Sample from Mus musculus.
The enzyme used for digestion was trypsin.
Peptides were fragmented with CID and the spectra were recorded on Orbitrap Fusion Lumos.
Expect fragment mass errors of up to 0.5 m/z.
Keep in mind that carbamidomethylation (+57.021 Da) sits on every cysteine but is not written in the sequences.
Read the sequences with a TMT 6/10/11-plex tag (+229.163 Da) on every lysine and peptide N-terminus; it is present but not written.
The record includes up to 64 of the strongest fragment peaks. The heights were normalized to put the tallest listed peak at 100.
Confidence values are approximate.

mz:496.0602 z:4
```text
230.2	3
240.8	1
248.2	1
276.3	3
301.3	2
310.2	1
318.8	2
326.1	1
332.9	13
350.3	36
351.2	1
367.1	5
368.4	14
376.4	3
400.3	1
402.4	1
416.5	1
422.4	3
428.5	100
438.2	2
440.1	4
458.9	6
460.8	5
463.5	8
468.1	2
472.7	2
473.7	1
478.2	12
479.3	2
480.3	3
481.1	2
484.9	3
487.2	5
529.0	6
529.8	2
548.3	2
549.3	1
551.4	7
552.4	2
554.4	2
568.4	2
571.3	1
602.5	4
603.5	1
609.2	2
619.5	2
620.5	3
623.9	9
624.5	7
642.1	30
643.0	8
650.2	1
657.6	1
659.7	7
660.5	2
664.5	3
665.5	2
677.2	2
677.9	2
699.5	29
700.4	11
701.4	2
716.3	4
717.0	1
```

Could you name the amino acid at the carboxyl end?
Lysine (K).

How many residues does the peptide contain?
Peptide length = 11 residues.

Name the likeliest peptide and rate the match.
#1 HIAIAW(+3.99)KPPEK [0.90]

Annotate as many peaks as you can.
332.9 (b4(2+)), 350.3 (y4(2+)), 368.4 (b5(2+)), 376.4 (y1), 428.5 (b7(3+)), 463.5 (b6(2+)), 480.3 (b2), 529.0 (y5(2+)), 551.4 (b3), 552.4 (b3 M+1), 602.5 (y3), 603.5 (y3 M+1), 623.9 (y6(2+)), 642.1 (b7(2+)), 664.5 (b4), 699.5 (y4), 700.4 (y4 M+1)

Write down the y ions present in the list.
y1, y3, y4, y5 and y6.

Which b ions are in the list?
b2, b3, b4, b5, b6 and b7.

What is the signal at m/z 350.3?
The annotation at m/z 350.3 is y4(2+), which stands for the last 4 residues (PPEK), charge 2+.

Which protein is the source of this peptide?
Titin (Ttn, A2ASS6), residues 16089 to 16099.